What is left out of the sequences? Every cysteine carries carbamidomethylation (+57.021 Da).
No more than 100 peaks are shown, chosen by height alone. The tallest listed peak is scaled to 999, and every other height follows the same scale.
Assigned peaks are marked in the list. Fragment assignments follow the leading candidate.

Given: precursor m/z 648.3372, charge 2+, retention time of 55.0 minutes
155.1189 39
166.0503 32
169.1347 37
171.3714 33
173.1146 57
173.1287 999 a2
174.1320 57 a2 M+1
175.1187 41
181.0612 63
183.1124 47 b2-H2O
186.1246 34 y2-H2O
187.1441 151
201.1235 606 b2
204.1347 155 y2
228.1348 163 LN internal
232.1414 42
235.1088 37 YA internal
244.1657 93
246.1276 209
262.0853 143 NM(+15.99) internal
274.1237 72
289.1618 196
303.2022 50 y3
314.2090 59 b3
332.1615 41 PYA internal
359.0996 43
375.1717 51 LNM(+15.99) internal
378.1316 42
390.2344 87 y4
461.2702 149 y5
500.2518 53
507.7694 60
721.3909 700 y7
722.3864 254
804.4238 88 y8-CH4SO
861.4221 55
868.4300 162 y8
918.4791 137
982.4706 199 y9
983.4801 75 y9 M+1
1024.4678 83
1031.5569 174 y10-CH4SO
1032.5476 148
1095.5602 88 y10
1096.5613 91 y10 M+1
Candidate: TVLNM(+15.99)PYASVGK
Reliability: confident, 99%
PTMs: oxidation on M5 | Molecular formula: C57H94N14O18S | Bonds covered: 8 of 11 | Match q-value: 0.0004 | Source protein: Uncharacterized protein (THAPSDRAFT_25861, B8CGE1)

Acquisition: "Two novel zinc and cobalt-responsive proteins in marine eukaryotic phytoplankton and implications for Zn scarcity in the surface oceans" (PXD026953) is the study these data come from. Sample details: organism: Thalassiosira pseudonana; strain: CCMP1335; material: whole cells; treatment: cobalt added (no zinc); time: log phase; medium: EDTA-buffered trace metal seawater medium. Proteins were cut into peptides with trypsin. Tandem mass spectra were obtained on Q Exactive.